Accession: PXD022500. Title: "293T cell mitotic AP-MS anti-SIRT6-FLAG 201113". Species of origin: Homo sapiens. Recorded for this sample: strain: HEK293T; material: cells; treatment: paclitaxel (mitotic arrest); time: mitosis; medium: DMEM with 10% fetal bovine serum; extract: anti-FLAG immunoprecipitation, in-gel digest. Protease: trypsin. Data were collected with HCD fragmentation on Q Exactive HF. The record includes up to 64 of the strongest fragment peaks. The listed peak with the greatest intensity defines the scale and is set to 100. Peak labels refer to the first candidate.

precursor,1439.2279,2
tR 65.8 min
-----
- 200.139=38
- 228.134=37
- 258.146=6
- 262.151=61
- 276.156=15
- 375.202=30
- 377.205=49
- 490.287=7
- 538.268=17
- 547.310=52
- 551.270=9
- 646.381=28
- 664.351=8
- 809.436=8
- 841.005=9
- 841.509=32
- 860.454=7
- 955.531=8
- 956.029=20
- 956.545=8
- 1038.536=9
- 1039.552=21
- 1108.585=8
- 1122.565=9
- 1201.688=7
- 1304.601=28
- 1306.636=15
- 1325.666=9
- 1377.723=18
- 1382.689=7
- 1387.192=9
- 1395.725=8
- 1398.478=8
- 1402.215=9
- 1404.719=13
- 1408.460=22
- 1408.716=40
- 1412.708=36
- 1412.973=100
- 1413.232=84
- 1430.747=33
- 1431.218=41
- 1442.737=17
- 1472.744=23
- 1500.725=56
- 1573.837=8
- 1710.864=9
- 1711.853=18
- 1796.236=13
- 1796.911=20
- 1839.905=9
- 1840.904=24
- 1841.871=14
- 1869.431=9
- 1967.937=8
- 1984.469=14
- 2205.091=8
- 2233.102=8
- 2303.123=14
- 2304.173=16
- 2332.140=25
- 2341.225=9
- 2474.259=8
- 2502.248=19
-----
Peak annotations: 276.156 is y2; 377.205 is y3; 490.287 is y4; 547.310 is y5; 646.381 is y6; 809.436 is y7; 1038.536 is y9; 1377.723 is y12; 1573.837 is y14; 1039.552 is y18^2; 1325.666 is y22^2; 228.134 is b2; 375.202 is b3; 538.268 is b4; 1304.601 is b10; 1500.725 is b12; 1710.864 is b14; 1839.905 is b15; 1967.937 is b16; 258.146 is y2-H2O; 200.139 is a2
Proposed sequence: (cam)-GLFYFDNSFRPVPLEQTYVGITEK [moderate, 70%]
Observed mass: 2876.441 Da